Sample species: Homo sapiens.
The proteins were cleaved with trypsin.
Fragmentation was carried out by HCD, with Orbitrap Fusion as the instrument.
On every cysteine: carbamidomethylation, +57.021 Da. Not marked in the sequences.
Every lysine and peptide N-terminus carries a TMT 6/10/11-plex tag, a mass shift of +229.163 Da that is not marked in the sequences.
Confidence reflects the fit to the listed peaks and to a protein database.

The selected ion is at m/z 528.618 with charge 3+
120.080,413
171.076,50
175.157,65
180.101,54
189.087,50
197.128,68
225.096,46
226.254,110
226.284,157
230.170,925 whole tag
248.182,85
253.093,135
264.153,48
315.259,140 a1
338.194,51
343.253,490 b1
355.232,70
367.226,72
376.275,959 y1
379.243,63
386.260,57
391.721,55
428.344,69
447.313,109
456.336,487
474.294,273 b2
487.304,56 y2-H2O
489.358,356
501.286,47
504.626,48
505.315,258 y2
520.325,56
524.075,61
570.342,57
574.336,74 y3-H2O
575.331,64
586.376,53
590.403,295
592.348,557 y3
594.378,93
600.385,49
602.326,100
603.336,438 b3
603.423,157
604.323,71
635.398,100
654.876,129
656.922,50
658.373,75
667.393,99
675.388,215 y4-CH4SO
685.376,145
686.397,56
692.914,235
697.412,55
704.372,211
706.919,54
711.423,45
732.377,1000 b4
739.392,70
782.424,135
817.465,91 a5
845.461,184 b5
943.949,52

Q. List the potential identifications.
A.
1. LMEEIM(+15.99)SEK | high

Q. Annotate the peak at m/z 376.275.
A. Identity of m/z 376.275: y1 - the last residue (K), charge 1+.

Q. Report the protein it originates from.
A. Probable ATP-dependent RNA helicase DDX5 (DDX5, P17844), residues 332 to 340.

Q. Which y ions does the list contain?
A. y1, y2 and y3.

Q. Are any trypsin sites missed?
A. None.